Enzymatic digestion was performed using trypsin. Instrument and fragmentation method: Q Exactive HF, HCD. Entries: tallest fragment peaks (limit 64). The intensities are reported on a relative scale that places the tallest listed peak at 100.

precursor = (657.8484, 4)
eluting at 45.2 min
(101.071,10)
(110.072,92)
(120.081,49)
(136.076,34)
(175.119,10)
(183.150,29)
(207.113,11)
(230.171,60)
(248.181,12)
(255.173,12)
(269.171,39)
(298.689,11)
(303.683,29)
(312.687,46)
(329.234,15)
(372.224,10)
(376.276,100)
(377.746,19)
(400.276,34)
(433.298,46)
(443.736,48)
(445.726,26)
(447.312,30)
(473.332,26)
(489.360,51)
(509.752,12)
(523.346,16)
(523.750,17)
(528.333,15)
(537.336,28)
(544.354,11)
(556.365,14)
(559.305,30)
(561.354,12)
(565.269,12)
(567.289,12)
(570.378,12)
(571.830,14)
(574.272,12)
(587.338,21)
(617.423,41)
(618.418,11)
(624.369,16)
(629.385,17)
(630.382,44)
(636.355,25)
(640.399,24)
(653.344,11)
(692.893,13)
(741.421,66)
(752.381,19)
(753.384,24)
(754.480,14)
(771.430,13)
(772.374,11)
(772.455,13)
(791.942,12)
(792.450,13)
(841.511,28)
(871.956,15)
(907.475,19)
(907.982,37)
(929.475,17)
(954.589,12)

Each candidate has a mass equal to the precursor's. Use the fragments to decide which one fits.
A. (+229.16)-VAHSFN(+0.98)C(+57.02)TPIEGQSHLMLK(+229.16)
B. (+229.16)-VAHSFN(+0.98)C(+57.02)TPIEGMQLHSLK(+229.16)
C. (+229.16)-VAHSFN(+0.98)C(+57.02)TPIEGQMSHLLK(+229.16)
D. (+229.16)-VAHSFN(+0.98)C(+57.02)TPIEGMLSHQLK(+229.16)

D = (+229.16)-VAHSFN(+0.98)C(+57.02)TPIEGMLSHQLK(+229.16).

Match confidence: 0.99
Matched peaks: 376.276 -> y1; 110.072 -> immonium H; 741.421 -> y11++; 230.171 -> cleaved tag; 489.360 -> y2; 120.081 -> immonium F; 443.736 -> b6++; 312.687 -> b4++; 617.423 -> y3; 269.171 -> b3++; 400.276 -> b2; 303.683 -> b4-H2O++; 537.336 -> b3; 841.511 -> y5; 636.355 -> y9++; 377.746 -> y4++; 523.750 -> b7++; 929.475 -> y14++; 624.369 -> b4; 871.956 -> y13++; 329.234 -> b1; 571.830 -> y8++; 754.480 -> y4; 792.450 -> y12++ isotope; 692.893 -> y10++; 771.430 -> b5; 791.942 -> y12++; 574.272 -> b8++; 565.269 -> b8-H2O++; 954.589 -> y6; 772.374 -> b12++; 653.344 -> precursor-H2O++++; 101.071 -> immonium Q